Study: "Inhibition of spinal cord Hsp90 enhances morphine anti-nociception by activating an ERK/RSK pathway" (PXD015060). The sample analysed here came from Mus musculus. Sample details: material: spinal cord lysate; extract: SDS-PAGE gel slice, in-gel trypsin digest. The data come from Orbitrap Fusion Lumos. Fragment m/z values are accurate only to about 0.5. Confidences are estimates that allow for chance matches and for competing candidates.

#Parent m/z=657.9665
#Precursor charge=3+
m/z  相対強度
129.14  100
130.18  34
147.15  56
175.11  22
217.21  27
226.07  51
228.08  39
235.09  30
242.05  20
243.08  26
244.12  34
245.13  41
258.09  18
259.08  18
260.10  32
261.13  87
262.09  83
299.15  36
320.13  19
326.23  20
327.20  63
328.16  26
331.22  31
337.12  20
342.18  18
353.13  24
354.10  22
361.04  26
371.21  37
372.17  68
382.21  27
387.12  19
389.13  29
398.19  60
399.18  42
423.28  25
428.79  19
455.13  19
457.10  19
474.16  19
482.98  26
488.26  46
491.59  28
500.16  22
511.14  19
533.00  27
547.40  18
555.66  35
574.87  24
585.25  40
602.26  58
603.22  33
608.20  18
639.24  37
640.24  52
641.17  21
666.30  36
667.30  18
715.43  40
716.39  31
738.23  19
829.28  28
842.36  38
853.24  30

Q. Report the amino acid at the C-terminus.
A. Lysine, K.

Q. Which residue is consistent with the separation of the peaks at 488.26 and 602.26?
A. The match is asparagine (N): gap 114.00, residue mass 114.04.

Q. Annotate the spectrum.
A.
- y(1) +K, 147.15
- y(2) +N, 261.13
- y(3) +Q, 389.13
- y(4) +V, 488.26
- y(5) +N, 602.26
- y(6) +L, 715.43
- b(2) +M[+15.9949]S, 235.09
- b(3) +M[+15.9949], 382.21
- b(5) +KE, 639.24
- b(5)²⁺, 320.13
- b(6) +V, 738.23
- b(7) +D, 853.24
- b(8)²⁺ +E, 491.59
- b(9)²⁺ +Q, 555.66
- y(3)-H2O, 371.21

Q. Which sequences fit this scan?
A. M[+15.9949]SM[+15.9949]KEVDEQM[+15.9949]LNVQNK - 0.99

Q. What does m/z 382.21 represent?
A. m/z 382.21 is b(3): the first 3 residues (MSM), charge 1+.